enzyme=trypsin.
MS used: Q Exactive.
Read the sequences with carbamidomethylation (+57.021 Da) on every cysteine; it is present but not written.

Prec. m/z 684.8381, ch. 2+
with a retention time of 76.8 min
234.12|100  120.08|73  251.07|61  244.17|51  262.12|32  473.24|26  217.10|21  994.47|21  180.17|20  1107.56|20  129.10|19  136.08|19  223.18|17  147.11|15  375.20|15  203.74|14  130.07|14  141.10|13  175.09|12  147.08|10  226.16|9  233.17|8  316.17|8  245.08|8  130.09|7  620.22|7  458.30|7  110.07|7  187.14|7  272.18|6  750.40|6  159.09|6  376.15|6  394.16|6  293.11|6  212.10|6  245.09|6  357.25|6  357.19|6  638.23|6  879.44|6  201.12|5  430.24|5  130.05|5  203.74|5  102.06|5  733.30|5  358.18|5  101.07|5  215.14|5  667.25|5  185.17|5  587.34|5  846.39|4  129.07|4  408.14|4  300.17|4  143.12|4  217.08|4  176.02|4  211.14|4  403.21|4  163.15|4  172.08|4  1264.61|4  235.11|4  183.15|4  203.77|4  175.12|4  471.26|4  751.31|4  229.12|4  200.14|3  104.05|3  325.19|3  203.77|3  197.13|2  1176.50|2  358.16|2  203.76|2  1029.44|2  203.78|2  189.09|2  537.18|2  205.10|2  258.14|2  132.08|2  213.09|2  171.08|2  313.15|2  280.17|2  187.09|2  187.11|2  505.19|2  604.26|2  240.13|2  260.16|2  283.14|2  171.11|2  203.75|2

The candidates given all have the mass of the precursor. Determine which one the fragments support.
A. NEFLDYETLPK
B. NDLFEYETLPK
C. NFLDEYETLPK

Selected: C, NFLDEYETLPK.

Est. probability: 99%
Fragment assignments: y1 = 147.11, y2 = 244.17, y3 = 357.25, y4 = 458.30, y5 = 587.34, y6 = 750.40, y7 = 879.44, y8 = 994.47, y9 = 1107.56, b2 = 262.12, b3 = 375.20, y1-H2O = 129.10, y1-NH3 = 130.09, y2-H2O = 226.16, b2-NH3 = 245.09, b3-H2O = 357.19, b3-NH3 = 358.18, a2 = 234.12, internal-LP-CO = 183.15, internal-TL-CO = 187.14, internal-TL-H2O = 197.13, internal-LD-CO = 201.12, internal-LP = 211.14, internal-TL = 215.14, internal-DE-CO = 217.08, internal-LD = 229.12, internal-DE = 245.08, internal-EY = 293.11, internal-LDE = 358.16, internal-YET-H2O = 376.15, internal-YET = 394.16, internal-DEY = 408.14, internal-DEYE = 537.18, immonium E = 102.06, immonium F = 120.08, immonium Y = 136.08